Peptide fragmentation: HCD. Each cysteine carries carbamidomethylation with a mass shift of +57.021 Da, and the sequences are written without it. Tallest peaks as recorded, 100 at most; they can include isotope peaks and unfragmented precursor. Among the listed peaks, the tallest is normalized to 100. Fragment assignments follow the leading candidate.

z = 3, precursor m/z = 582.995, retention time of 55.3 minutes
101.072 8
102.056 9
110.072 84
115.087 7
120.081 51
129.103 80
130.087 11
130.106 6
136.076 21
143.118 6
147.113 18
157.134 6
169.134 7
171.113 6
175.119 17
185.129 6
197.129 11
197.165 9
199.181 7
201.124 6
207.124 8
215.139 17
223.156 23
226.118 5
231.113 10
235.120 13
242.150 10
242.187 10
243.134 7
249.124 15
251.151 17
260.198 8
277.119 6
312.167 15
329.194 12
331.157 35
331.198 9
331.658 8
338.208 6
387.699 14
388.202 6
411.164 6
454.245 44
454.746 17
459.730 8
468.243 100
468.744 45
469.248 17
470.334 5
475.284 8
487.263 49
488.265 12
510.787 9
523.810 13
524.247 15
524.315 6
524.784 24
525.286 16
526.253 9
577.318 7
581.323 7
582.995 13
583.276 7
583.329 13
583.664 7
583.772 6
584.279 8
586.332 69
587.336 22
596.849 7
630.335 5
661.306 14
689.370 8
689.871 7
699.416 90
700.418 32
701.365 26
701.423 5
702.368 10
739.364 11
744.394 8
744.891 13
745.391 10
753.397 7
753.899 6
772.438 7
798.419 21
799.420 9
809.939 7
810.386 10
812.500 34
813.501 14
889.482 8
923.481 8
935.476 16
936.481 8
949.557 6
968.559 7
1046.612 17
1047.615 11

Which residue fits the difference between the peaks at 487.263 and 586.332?
Subtraction gives 99.069, which matches the residue mass of valine (V) (99.068).

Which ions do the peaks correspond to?
175.119 = y1 +R | 329.194 = y3 +PG | 487.263 = y5 +GT | 586.332 = y6 +V | 699.416 = y7 +I | 812.500 = y8 +I | 949.557 = y9 +H | 475.284 = y9^2 | 1046.612 = y10 +P | 523.810 = y10^2 | 689.370 = y13^2 +MEA | 753.397 = y14^2 +Q | 809.939 = y15^2 +L | 242.187 = b2 +KL | 630.335 = b5 +QME | 701.365 = b6 +A | 798.419 = b7 +P | 935.476 = b8 +H | 468.243 = b8^2 | 524.784 = b9^2 +I | 581.323 = b10^2 +I | 312.167 = y3-NH3 | 744.394 = y14-H2O^2 | 744.891 = y14-NH3^2 | 459.730 = b8-NH3^2 | 577.318 = prec-NH3^3 | 582.995 = prec^3 | 207.124 = int(PH-CO) | 223.156 = int(HI-CO) | 235.120 = int(PH) | 242.150 = int(LQ) | 251.151 = int(HI) | 101.072 = imm(Q) | 102.056 = imm(E) | 110.072 = imm(H) | 468.744 = b8^2+i | 469.248 = b8^2+2i | 488.265 = y5+i | 524.315 = y10^2+i | 525.286 = b9^2+i | 583.329 = prec^3+i | 583.664 = prec^3+2i | 587.336 = y6+i | 689.871 = y13^2+i | 700.418 = y7+i | 701.423 = y7+2i | 702.368 = b6+i | 745.391 = y14-NH3^2+i | 753.899 = y14^2+i | 799.420 = b7+i | 813.501 = y8+i | 936.481 = b8+i | 1047.615 = y10+i

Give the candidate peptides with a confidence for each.
KLQMEAPHIIVGTPGR (0.99)

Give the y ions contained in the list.
y1, y3, y5, y6, y7, y8, y9, y10, y13, y14 and y15.

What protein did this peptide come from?
Eukaryotic initiation factor 4A-I (EIF4A1, P60842), residues 146 to 161.

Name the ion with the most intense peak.
The peak at m/z 468.243 belongs to b8^2, i.e. the first 8 residues (KLQMEAPH), charge 2+.

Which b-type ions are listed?
b2, b5, b6, b7, b8, b9 and b10.